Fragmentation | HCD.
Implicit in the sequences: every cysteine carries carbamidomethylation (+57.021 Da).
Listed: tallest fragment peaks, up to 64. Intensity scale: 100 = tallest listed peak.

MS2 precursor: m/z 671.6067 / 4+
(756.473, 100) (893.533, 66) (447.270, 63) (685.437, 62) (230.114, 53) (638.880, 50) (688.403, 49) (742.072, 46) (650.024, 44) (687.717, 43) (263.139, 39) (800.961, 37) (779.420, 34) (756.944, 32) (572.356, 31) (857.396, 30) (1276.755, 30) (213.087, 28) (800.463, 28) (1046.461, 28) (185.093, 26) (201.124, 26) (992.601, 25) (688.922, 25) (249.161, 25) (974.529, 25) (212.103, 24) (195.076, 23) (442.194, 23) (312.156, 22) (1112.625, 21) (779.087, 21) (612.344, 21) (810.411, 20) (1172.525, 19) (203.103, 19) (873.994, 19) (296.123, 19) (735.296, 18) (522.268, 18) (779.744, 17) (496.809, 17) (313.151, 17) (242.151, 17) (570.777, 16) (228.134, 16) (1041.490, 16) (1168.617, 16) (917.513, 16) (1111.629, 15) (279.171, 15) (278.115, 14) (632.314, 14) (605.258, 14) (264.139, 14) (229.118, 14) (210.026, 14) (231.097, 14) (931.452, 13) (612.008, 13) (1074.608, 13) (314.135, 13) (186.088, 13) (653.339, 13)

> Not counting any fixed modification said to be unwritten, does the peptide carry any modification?
Negative.

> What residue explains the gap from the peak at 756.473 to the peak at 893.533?
The residue matching the gap of 137.060 is histidine (H), residue mass 137.059.

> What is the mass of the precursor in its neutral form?
The value is 2682.398 Da, the product of (m/z − 1.00728) and 4.

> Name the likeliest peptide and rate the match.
{"ETTQYLNSFSHVGAGVVHAINAIVR": "99%"}

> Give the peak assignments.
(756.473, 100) [y7] (893.533, 66) [y8] (447.270, 63) [y8²⁺] (685.437, 62) [y6] (230.114, 53) [TQ internal] (638.880, 50) [y13²⁺] (688.403, 49) [?] (742.072, 46) [y21³⁺] (650.024, 44) [y19³⁺] (687.717, 43) [y20³⁺] (263.139, 39) [?] (800.961, 37) [y16²⁺ iso1] (779.420, 34) [?] (756.944, 32) [y15²⁺] (572.356, 31) [y5] (857.396, 30) [?] (1276.755, 30) [y13] (213.087, 28) [b2-H2O] (800.463, 28) [y16²⁺] (1046.461, 28) [?] (185.093, 26) [?] (201.124, 26) [?] (992.601, 25) [y9] (688.922, 25) [?] (249.161, 25) [?] (974.529, 25) [y19²⁺] (212.103, 24) [TQ-H2O internal] (195.076, 23) [?] (442.194, 23) [b4-H2O] (312.156, 22) [?] (1112.625, 21) [?] (779.087, 21) [?] (612.344, 21) [y18³⁺ iso1] (810.411, 20) [?] (1172.525, 19) [?] (203.103, 19) [a2] (873.994, 19) [y17²⁺] (296.123, 19) [?] (735.296, 18) [?] (522.268, 18) [?] (779.744, 17) [?] (496.809, 17) [y9²⁺] (313.151, 17) [?] (242.151, 17) [?] (570.777, 16) [?] (228.134, 16) [LN internal] (1041.490, 16) [?] (1168.617, 16) [?] (917.513, 16) [y18²⁺] (1111.629, 15) [?] (279.171, 15) [?] (278.115, 14) [?] (632.314, 14) [?] (605.258, 14) [b5-H2O] (264.139, 14) [?] (229.118, 14) [?] (210.026, 14) [?] (231.097, 14) [b2] (931.452, 13) [?] (612.008, 13) [y18³⁺] (1074.608, 13) [?] (314.135, 13) [b3-H2O] (186.088, 13) [NA internal] (653.339, 13) [?]

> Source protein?
Collagen alpha-2(VI) chain (COL6A2, P12110), residues 906 to 930.

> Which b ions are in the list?
b2.

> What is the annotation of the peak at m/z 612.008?
m/z 612.008 is labelled y18³⁺, which refers to the last 18 residues (SFSHVGAGVVHAINAIVR), charge 3+.